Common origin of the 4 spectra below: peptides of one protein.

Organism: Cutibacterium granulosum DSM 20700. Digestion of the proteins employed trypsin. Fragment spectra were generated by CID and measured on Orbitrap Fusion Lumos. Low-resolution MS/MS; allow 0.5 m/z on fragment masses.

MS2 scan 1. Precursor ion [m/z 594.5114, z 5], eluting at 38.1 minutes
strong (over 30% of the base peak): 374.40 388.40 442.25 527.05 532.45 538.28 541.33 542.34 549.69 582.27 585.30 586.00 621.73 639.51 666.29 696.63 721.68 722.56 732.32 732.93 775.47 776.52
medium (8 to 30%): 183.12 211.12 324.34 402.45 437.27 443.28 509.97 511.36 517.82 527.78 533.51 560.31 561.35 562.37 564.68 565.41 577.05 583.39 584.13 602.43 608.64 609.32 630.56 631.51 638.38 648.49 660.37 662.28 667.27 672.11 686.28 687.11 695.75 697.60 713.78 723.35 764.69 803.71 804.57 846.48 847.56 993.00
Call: RGVEVPHPLISANAHIITPYHQTM[Oxidation]DR, 0.99
Peak labels: 775.47 b7, 541.33 b5, 388.40 b7²⁺, 442.25 b4, 721.68 b14²⁺, 538.28 y4, 639.51 y10²⁺, 732.32 y19³⁺, 776.52 b7 M+1, 666.29 y5, 527.05 b15³⁺, 542.34 b5 M+1, 532.45 y8²⁺, 667.27 y5 M+1, 443.28 b4 M+1, 846.48 b16²⁺, 437.27 y3, 638.38 b6

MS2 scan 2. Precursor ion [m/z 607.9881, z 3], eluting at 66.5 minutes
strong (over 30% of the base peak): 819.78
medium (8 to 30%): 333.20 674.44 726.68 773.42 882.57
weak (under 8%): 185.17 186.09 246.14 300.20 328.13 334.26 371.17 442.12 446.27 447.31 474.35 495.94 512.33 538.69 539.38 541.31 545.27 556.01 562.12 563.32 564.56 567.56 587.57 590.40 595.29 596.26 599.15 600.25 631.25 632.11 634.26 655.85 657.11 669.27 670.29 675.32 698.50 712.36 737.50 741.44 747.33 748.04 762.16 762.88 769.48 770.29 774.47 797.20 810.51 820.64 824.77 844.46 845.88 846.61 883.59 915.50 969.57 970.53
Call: AIDANQVIDGLLSHAER, 0.99
Peak labels: 819.78 y15²⁺, 882.57 y8, 333.20 y9³⁺, 726.68 y13²⁺, 185.17 b2, 762.16 y14²⁺, 300.20 b3, 883.59 y8 M+1, 512.33 y4

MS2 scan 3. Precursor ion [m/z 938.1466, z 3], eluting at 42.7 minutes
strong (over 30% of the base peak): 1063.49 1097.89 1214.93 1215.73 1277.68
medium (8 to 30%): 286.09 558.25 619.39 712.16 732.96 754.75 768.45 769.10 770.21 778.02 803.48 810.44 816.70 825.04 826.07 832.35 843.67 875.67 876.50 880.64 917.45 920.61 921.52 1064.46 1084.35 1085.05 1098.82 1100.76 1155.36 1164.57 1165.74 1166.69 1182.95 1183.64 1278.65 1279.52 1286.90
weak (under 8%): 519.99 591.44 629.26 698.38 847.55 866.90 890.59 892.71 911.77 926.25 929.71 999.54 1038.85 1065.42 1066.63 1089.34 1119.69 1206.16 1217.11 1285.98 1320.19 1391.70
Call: GVEVPHPLISANAHIITPYHQTM[Oxidation]DR, 0.99
Peak labels: 1214.93 y21²⁺, 1097.89 y19²⁺, 1063.49 y8, 1277.68 y10, 825.04 b16²⁺, 712.16 b14²⁺, 1278.65 y10 M+1, 875.67 b17²⁺, 1164.57 y9, 1064.46 y8 M+1, 768.45 b15²⁺, 619.39 b6, 810.44 y21³⁺, 1165.74 y9 M+1, 286.09 b3, 778.02 y20³⁺, 1100.76 b11, 803.48 y6, 892.71 y15²⁺, 591.44 a6, 698.38 b7-H2O

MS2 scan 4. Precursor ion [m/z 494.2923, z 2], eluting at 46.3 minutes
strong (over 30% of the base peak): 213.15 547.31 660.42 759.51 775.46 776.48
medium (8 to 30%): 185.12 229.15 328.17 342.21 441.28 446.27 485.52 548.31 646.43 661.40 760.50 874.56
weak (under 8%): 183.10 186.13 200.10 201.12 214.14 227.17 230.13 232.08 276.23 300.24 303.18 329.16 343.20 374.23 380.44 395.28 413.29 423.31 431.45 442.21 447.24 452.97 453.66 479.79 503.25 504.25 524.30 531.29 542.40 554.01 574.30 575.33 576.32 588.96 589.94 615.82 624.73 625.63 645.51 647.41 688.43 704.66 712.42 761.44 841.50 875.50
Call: LDVLTGIEK, 0.99
Peak labels: 759.51 y7, 547.31 y5, 660.42 y6, 229.15 b2, 485.52 prec-H2O²⁺, 760.50 y7 M+1, 328.17 b3, 441.28 b4, 446.27 y4, 661.40 y6 M+1, 548.31 y5 M+1, 874.56 y8, 201.12 a2, 542.40 b5, 413.29 a4, 524.30 b5-H2O, 875.50 y8 M+1, 841.50 b8, 423.31 b4-H2O, 442.21 b4 M+1, 447.24 y4 M+1, 712.42 b7, 276.23 y2, 300.24 a3

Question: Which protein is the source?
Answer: Adenylosuccinate synthetase (purA, U1FC49).

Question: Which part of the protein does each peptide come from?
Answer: RGVEVPHPLISANAHIITPYHQTMDR (89-114), GVEVPHPLISANAHIITPYHQTMDR (90-114), AIDANQVIDGLLSHAER (179-195), LDVLTGIEK (331-339).

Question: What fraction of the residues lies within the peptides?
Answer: 52 of 428 residues; coverage 12%.